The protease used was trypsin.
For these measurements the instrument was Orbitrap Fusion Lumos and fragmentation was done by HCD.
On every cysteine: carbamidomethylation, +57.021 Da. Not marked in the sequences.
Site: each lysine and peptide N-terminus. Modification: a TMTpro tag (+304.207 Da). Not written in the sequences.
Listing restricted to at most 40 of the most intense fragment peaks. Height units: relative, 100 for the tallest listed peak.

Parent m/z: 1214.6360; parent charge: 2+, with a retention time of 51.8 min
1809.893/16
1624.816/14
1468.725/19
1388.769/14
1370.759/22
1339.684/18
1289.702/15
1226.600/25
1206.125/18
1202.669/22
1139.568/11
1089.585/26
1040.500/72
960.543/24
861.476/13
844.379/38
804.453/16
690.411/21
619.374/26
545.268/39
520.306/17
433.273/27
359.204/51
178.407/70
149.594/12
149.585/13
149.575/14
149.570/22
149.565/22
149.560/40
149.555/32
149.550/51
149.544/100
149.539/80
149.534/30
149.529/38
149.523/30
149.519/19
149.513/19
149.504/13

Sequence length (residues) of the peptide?
It has 21 residues.

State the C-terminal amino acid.
Arginine (R)

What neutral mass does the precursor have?
2427.257 Da, i.e. (m/z − 1.00728) × 2.

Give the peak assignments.
1040.500,y_10
359.204,y_3
545.268,y_5
844.379,y_8
433.273,b_1
1089.585,b_8
619.374,b_3
1226.600,y_12
960.543,b_7
1370.759,b_11-H2O
1202.669,b_9
690.411,b_4
1468.725,y_14
1339.684,y_13
1206.125,precursor-NH3^2
520.306,b_2
804.453,b_5
1809.893,y_18
1289.702,b_10
1624.816,y_16
1388.769,b_11
861.476,b_6
1139.568,y_11

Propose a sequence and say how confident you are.
QSVANGVEISVPVPSDADSPR [almost certain, 99%]

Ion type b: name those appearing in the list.
b1, b2, b3, b4, b5, b6, b7, b8, b9, b10 and b11.

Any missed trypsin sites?
Zero missed sites.